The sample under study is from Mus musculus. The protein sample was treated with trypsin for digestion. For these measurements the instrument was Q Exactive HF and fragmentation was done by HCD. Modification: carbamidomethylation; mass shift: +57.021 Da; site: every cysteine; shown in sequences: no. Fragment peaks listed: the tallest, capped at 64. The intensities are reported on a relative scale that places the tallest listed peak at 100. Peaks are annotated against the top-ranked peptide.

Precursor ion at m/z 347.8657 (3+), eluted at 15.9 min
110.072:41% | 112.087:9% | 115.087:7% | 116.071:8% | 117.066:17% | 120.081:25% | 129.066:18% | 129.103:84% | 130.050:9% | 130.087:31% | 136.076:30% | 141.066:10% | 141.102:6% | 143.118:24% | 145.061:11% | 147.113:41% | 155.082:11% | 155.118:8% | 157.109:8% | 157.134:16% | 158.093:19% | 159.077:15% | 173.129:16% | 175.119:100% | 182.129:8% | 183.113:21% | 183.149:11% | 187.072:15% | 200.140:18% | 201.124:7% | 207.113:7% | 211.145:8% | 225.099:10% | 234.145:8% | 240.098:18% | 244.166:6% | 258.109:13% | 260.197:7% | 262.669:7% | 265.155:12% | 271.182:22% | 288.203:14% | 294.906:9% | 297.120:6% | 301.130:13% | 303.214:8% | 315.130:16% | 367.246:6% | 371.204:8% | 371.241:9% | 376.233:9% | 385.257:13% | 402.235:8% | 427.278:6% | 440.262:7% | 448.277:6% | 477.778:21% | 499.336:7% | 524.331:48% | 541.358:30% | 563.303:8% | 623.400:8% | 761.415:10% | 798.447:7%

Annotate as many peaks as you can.
112.09 [imm(R-NH3)], 117.07 [a2], 145.06 [b2], 157.11 [y1-H2O], 158.09 [y1-NH3], 175.12 [y1], 262.67 [y4-NH3 2+], 271.18 [y4 2+], 297.12 [internal GEQ-H2O], 315.13 [internal GEQ], 367.25 [internal PIR], 376.23 [y6-NH3 2+], 427.28 [y3-NH3], 440.26 [y7-H2O 2+], 477.78 [y8 2+], 524.33 [y4-NH3], 541.36 [y4], 623.40 [y5-NH3]

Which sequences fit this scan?
SGEQVPIRR, 95%

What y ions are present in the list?
y1, y4 and y8.

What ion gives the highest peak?
m/z 175.119 is assigned as y1, that is, the last residue (R), charge 1+.